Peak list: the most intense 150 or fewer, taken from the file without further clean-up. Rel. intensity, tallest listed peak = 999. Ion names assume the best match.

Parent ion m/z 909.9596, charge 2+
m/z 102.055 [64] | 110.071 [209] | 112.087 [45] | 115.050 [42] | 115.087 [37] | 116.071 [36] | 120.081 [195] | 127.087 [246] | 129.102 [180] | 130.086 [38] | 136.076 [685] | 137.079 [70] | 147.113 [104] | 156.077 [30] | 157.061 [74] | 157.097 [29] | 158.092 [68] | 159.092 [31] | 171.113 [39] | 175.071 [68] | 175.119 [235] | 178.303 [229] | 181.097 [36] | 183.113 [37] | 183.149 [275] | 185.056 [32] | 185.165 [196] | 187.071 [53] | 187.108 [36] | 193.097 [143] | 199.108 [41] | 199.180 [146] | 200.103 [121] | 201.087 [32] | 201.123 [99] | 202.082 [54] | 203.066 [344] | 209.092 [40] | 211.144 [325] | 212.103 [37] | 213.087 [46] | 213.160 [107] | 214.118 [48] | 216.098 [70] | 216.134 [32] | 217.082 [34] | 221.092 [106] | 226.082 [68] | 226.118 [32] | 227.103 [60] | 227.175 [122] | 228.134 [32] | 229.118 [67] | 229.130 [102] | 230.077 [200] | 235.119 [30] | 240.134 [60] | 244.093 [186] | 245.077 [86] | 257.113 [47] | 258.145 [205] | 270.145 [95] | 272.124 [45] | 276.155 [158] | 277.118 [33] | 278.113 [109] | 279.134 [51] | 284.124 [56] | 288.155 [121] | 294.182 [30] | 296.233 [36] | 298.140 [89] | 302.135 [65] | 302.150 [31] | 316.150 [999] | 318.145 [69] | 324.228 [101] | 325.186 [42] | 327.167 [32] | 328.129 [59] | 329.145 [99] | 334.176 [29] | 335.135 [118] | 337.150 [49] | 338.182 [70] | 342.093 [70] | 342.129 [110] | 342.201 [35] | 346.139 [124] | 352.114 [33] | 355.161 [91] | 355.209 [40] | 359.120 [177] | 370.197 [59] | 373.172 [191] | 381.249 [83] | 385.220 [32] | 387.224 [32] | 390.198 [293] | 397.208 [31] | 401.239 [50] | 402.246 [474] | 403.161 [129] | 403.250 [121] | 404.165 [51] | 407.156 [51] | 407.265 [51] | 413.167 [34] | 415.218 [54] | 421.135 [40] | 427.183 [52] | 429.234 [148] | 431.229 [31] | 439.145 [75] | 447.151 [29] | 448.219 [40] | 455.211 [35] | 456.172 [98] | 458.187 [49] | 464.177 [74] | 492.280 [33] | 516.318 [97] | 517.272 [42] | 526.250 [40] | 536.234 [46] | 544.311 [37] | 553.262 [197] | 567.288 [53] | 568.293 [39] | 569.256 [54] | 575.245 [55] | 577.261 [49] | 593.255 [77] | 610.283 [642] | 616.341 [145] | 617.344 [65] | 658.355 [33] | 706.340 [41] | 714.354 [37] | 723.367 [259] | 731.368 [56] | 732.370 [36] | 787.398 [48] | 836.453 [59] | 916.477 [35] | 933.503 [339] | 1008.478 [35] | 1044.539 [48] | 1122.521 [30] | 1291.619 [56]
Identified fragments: [(147.11, "y1"), (276.16, "y2"), (390.20, "y3"), (553.26, "y4"), (610.28, "y5"), (723.37, "y6"), (836.45, "y7"), (933.50, "y8"), (1291.62, "y11"), (203.07, "b2"), (316.15, "b3"), (429.23, "b4"), (129.10, "y1-H2O"), (130.09, "y1-NH3"), (258.15, "y2-H2O"), (373.17, "y3-NH3"), (536.23, "y4-NH3"), (593.26, "y5-NH3"), (706.34, "y6-NH3"), (916.48, "y8-NH3"), (1044.54, "y9-H2O"), (185.06, "b2-H2O"), (298.14, "b3-H2O"), (175.07, "a2"), (288.16, "a3"), (401.24, "a4"), (324.23, "int(PLI)"), (329.15, "int(VND)"), (334.18, "int(IGY)"), (335.14, "int(GYN)"), (342.13, "int(DEP)"), (342.20, "int(DIL)"), (359.12, "int(NDE)"), (381.25, "int(PLIG)"), (407.16, "int(YNE)"), (448.22, "int(IGYN)"), (455.21, "int(DEPL)"), (456.17, "int(NDEP)"), (458.19, "int(VNDE)"), (464.18, "int(GYNE)"), (544.31, "int(PLIGY)"), (658.36, "int(PLIGYN)"), (102.06, "immonium E"), (136.08, "immonium Y"), (137.08, "immonium Y isotope")]
First choice: SDILVNDEPLIGYNEK
Probability: 0.99
Also possible: none in contention
Mods: none | Formula: C80H127N19O29 | Monoisotopic mass: 1817.9047 Da | Mass error: -0.0 ppm | Intensity explained: 45%

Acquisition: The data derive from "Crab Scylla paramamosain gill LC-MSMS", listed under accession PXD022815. The sample is from Scylla paramamosain. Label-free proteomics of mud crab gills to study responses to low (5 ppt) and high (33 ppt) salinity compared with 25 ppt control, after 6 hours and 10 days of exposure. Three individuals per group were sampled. The sample was digested using trypsin. Setup: Orbitrap Fusion Lumos, HCD.